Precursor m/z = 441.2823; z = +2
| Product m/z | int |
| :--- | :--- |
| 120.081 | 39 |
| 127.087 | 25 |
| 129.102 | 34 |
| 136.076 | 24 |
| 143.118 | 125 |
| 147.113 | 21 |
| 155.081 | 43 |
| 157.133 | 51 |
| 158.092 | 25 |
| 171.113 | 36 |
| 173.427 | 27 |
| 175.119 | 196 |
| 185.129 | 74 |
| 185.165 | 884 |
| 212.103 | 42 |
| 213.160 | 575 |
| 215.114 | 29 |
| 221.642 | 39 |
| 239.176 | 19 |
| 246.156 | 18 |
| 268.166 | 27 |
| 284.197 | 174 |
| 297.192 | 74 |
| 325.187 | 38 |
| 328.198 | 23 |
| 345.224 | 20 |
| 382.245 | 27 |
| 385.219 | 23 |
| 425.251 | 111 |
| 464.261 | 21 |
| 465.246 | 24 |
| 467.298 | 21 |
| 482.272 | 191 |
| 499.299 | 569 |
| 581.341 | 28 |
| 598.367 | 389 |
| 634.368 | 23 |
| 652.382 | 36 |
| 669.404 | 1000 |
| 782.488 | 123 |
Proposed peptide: VLAVGPGLR
Est. probability: 0.99
Modified residues: none; Monoisotopic mass: 880.5494 Da; Bond coverage: 7 of 8; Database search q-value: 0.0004
Assignments:
int(GP-CO): 127.087
int(AV-CO): 143.118
int(GP): 155.081
int(LA-CO): 157.133
y1-NH3: 158.092
int(AV): 171.113
y1: 175.119
int(LA): 185.129
a2: 185.165
int(GPG): 212.103
b2: 213.160
y4^2: 221.642
int(PGL): 268.166
b3: 284.197
int(AVGP): 325.187
y3-NH3: 328.198
y3: 345.224
y4-NH3: 425.251
y5-NH3: 482.272
y5: 499.299
y6-NH3: 581.341
y6: 598.367
y7-NH3: 652.382
y7: 669.404
y8: 782.488

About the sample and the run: Cleaved with trypsin. Instrument and fragmentation method: Orbitrap Fusion, HCD.